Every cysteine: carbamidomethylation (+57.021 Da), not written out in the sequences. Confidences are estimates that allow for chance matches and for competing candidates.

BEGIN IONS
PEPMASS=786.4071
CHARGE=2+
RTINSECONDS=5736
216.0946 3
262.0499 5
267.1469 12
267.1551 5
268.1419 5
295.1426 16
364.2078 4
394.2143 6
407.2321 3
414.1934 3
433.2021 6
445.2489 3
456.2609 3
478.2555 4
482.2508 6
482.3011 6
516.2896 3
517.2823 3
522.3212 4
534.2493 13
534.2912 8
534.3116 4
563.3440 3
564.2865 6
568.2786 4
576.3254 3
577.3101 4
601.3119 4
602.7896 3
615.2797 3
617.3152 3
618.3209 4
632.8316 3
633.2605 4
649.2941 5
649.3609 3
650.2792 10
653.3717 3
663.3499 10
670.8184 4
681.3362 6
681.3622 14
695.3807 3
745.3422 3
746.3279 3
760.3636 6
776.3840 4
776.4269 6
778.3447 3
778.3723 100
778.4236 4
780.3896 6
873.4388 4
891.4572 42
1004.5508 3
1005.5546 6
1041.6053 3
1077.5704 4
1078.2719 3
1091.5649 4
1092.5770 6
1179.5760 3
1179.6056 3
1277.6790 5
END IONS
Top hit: FFVSSLIPFTDGNK
Probability: 99%
Competing matches: none in contention
Theoretical neutral mass: 1570.8031 Da; Error: -2.2 ppm; Matched intensity: 56%; Backbone bonds with an ion: 8 of 13; From protein: Large ribosomal subunit protein uL5m (mrpl7, O14337); Species: Schizosaccharomyces pombe; Neutral mass: 1570.800 Da; Residues whose order the peaks leave open: P8-F9, D11-K14
Annotated peaks:
ion	m/z
y4	433.2021
y5	534.2493
y7	778.3723
y8	891.4572
y9	1004.5508
y10	1091.5649
y12	1277.6790
b2	295.1426
b3	394.2143
b5	568.2786
b6	681.3622
y7-H2O	760.3636
y8-H2O	873.4388
b6-H2O	663.3499
b7-H2O	776.4269
a2	267.1469

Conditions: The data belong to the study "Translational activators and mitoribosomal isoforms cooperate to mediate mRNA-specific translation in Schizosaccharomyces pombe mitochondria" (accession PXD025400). The specimen is from Schizosaccharomyces pombe 927. Recorded for this sample: material: mitochondria; extract: anti-cMyc immunoprecipitate. The sample was digested using trypsin. The mass spectrometer used for acquisition was timsTOF Pro.